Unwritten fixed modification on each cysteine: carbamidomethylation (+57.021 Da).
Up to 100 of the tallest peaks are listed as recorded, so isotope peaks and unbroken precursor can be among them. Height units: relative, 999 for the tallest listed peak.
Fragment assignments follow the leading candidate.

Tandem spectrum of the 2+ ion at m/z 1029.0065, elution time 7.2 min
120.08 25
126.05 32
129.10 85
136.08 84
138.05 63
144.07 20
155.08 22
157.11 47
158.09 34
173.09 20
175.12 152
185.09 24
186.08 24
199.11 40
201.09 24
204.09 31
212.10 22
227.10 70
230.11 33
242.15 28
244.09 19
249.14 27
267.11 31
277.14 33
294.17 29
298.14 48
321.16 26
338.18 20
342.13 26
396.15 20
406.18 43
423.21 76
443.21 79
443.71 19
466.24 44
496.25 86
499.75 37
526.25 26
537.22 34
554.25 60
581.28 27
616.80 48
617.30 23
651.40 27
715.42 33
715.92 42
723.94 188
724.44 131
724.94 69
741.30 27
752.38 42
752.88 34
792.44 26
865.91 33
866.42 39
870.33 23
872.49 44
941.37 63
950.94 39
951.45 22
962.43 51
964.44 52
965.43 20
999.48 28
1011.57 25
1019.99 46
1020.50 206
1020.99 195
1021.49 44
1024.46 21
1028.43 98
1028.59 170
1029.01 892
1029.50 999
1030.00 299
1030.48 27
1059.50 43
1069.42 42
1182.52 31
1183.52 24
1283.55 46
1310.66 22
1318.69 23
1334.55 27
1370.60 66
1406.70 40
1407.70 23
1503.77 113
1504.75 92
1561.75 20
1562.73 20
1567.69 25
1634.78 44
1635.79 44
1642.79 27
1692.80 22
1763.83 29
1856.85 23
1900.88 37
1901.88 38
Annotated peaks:
imm Y: 136.08
y1-H2O: 157.11
y1-NH3: 158.09
y1: 175.12
b2-NH3: 277.14
b2: 294.17
y2-NH3: 321.16
y2: 338.18
b3-NH3: 406.18
b3: 423.21
y4: 496.25
b8++: 499.75
a4: 526.25
b4-NH3: 537.22
b4: 554.25
b9++: 581.28
b10++: 616.80
b10++ isotope: 617.30
y13++: 752.38
y13++ isotope: 752.88
y16++: 950.94
y16++ isotope: 951.45
precursor-H2O++: 1019.99
precursor-NH3++: 1020.50
precursor-NH3++ isotope: 1020.99
precursor-NH3++ 2nd isotope: 1021.49
precursor++: 1029.01
precursor++ isotope: 1029.50
precursor++ 2nd isotope: 1030.00
y9: 1059.50
y12: 1406.70
y12 isotope: 1407.70
y13: 1503.77
b13: 1561.75
y14: 1634.78
y14 isotope: 1635.79
y15: 1763.83
y16: 1900.88
y16 isotope: 1901.88
Best match: RHEMPPHIYAISESAYR (99%)
Chemical formula: C91H137N27O26S | Monoisotopic mass: 2055.9949 Da | Share of listed intensity explained: 61% | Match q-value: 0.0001

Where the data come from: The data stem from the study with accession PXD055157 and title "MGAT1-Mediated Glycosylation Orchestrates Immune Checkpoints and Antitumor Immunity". This sample is of Homo sapiens origin. Experimental condition: strain: MDA-MB-468; material: cell lysate; extract: anti-Flag immunopurification, on-bead digest. The sample was digested using trypsin. Spectra from Q Exactive Plus, fragmentation method HCD.